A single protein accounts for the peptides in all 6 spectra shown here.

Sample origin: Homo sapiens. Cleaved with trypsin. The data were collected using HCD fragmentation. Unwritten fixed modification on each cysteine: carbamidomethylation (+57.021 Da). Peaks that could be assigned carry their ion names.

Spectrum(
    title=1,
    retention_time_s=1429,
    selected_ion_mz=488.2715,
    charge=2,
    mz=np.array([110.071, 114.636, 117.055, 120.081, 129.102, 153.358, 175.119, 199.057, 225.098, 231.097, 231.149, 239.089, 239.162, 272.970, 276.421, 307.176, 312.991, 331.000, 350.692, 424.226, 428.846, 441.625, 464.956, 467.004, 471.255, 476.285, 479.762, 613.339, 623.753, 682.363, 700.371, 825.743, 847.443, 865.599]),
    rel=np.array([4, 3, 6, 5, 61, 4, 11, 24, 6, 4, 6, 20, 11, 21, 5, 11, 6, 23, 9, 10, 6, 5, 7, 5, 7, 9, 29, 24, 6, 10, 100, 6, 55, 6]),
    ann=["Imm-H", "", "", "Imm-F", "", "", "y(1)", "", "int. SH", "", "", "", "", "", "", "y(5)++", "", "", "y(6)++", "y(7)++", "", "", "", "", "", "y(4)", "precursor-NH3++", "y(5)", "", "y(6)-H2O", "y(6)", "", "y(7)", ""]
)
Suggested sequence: KFSHSTLR (99%)

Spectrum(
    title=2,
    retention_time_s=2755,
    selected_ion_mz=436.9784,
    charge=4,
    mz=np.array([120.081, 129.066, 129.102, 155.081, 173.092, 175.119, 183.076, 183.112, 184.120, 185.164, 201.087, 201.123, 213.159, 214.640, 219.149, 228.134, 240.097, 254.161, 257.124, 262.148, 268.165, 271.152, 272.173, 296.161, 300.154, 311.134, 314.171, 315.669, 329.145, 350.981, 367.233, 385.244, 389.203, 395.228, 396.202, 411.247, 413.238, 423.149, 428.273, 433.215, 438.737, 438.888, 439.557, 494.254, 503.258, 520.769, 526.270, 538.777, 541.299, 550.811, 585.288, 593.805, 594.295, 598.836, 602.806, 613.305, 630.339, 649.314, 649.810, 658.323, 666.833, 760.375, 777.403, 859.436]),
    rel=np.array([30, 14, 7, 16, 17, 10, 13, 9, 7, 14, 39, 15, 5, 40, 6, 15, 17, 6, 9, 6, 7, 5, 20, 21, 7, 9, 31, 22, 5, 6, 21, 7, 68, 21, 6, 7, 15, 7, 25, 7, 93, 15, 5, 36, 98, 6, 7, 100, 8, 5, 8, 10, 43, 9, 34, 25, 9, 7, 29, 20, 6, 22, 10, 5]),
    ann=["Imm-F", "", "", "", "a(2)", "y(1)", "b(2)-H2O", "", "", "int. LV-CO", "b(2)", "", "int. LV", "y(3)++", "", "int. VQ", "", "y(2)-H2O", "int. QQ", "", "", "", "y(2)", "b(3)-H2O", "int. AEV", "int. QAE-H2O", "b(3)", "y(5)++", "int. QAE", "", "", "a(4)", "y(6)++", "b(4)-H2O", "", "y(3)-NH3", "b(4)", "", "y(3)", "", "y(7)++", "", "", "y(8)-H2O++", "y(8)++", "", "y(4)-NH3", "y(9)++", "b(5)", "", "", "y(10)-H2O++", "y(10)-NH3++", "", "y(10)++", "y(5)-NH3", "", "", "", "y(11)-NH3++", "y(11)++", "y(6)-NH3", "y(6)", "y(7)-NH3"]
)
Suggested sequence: EALVQQAEVFSDRPR (99%)

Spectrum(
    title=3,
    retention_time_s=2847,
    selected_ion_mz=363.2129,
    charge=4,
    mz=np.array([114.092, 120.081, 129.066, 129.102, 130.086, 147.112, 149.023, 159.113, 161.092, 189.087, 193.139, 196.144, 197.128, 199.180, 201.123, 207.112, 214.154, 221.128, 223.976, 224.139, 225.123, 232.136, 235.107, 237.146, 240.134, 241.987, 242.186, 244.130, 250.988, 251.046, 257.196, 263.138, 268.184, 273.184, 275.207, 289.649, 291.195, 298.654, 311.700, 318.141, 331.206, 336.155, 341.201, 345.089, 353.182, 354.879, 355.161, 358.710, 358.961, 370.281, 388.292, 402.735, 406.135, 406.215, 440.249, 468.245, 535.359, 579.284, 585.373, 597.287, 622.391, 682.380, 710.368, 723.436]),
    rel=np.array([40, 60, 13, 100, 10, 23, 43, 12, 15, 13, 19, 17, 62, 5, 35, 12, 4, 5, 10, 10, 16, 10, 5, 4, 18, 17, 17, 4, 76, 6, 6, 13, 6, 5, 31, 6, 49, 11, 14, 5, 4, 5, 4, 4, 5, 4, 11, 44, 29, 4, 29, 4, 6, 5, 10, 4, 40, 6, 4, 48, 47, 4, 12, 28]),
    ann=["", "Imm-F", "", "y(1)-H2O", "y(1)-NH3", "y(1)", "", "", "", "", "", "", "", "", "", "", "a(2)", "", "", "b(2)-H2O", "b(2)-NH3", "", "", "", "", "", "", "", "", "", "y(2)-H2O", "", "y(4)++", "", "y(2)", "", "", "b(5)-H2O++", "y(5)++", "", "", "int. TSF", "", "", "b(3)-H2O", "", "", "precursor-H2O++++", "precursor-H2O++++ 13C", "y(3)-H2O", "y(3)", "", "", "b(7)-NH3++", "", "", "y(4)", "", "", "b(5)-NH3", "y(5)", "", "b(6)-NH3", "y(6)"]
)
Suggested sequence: QIEKDITSFLKK (99%)

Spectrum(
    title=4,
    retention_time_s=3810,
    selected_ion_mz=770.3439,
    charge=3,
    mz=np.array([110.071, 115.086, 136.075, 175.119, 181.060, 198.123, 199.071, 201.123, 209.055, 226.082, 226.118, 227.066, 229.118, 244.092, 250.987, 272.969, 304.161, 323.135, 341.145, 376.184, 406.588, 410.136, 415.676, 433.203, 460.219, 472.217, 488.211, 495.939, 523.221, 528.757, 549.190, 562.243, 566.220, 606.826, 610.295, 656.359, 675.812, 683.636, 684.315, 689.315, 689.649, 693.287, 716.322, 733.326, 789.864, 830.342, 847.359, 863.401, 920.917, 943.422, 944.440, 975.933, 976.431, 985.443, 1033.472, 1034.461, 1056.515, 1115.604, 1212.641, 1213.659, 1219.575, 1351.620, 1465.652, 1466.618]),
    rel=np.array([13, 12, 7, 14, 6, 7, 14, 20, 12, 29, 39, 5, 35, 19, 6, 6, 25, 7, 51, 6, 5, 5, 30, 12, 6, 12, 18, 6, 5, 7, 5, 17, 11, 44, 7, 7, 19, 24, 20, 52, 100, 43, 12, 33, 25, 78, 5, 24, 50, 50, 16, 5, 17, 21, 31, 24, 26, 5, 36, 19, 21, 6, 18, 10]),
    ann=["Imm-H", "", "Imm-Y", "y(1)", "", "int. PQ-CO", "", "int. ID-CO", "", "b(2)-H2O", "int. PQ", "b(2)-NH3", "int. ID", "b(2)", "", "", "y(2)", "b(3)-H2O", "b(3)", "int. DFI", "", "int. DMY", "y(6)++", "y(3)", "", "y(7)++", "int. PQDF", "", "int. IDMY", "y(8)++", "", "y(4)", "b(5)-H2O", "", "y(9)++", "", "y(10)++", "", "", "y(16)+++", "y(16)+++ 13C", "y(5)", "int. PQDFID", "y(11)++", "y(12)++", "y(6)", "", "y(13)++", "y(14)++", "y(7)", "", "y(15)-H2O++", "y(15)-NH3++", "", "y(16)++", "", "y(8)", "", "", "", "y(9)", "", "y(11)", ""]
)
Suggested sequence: ENPQDFIDMYLLHMEEER (99%)

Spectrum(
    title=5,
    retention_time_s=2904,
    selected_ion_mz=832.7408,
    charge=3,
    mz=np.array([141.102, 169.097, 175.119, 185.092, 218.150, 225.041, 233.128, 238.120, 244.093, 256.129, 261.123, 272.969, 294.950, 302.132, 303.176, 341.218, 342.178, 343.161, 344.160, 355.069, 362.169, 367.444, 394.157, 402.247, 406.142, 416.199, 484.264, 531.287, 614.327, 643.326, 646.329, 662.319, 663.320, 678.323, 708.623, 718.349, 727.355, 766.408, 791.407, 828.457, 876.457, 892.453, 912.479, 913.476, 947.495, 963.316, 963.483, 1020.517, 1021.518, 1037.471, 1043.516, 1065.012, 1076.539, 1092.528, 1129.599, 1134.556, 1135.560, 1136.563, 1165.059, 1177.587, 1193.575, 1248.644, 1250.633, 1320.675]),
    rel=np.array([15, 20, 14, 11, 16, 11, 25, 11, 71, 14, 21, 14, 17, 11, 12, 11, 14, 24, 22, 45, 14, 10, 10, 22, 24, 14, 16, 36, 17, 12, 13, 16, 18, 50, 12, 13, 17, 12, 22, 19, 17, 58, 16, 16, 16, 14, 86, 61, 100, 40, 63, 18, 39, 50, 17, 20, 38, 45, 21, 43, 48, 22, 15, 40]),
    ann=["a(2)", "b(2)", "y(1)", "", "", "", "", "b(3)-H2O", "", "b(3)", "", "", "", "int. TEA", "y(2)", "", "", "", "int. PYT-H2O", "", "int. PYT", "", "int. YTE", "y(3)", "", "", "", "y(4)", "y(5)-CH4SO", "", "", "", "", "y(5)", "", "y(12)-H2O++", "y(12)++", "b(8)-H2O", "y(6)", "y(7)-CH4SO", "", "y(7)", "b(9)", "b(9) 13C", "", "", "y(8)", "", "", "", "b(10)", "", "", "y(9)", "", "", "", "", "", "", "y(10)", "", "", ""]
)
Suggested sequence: APSLTDKAQMPYTEATIM[+15.9949]EVQR (99%)

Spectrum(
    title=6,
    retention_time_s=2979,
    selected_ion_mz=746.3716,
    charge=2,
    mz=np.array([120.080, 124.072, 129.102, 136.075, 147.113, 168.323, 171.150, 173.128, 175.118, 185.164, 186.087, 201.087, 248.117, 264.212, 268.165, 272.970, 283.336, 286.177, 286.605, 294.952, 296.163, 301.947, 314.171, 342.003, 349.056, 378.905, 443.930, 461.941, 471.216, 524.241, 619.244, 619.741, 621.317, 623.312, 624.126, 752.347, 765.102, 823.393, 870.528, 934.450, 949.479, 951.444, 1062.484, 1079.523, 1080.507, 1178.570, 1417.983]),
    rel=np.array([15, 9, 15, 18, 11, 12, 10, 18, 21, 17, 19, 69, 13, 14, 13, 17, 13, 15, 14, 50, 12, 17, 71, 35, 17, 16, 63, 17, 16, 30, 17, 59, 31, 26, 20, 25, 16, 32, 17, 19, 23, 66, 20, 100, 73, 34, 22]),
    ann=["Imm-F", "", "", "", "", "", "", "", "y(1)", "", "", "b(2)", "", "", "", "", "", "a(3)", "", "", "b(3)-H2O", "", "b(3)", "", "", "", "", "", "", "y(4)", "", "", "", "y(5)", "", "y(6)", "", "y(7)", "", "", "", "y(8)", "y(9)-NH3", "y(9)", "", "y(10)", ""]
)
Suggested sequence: EALVQQAEVFSDR (99%)

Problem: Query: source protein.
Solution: Cytochrome P450 2U1 (CYP2U1, Q7Z449).

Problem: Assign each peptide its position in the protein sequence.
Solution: EALVQQAEVFSDR (138-150), EALVQQAEVFSDRPR (138-152), KFSHSTLR (179-186), QIEKDITSFLKK (289-300), ENPQDFIDMYLLHMEEER (312-329), APSLTDKAQMPYTEATIMEVQR (391-412).

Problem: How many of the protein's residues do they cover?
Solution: 75 of 544 residues covered (14%).